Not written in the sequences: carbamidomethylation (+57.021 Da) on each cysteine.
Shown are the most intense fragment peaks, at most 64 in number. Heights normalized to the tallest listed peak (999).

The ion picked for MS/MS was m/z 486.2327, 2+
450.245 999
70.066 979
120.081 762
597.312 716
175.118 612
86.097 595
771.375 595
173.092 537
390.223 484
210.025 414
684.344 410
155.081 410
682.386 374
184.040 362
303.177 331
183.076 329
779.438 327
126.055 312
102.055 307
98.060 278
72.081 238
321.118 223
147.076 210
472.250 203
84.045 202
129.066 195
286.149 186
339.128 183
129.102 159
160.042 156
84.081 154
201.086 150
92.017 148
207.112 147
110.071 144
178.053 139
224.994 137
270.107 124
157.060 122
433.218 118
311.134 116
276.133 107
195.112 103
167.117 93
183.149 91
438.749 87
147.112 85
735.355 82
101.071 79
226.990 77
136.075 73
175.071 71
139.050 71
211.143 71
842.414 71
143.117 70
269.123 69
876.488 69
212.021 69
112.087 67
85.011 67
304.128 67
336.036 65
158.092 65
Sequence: EASSFFQR - confident, 99%
Molecular formula: C43H62N12O14
Calculated mass: 970.4508 Da
Precursor error: +0.0 ppm
Backbone bonds with an ion: 7 of 7
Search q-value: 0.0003
Source protein: Proline-rich protein 4 (PRR4, Q16378)
Organism: Homo sapiens
Observed mass: 970.451 Da
Order not shown by the fragments: none
Annotated peaks: 84.045 imm. E-18 | 101.071 imm. Q | 102.055 a1 | 112.087 imm. R-17 | 120.081 imm. F | 147.076 internal SS-28 | 157.060 internal SS-18 | 158.092 y1-17 | 173.092 a2 | 175.071 internal SS | 175.118 y1 | 183.076 b2-18 | 201.086 b2 | 270.107 b3-18 | 276.133 internal FQ | 286.149 y2-17 | 303.177 y2 | 433.218 y3-17 | 450.245 y3 | 597.312 y4 | 684.344 y5 | 771.375 y6 | 842.414 y7

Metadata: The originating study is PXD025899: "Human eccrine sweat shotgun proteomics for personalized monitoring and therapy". Source organism: Homo sapiens. Sample conditions: material: eccrine sweat; clinical group: healthy. The digesting enzyme was trypsin. Instrument for these spectra: Q Exactive Plus. These are deconvoluted peaks, so an ion of higher charge, the precursor included, can appear at its 1+ m/z.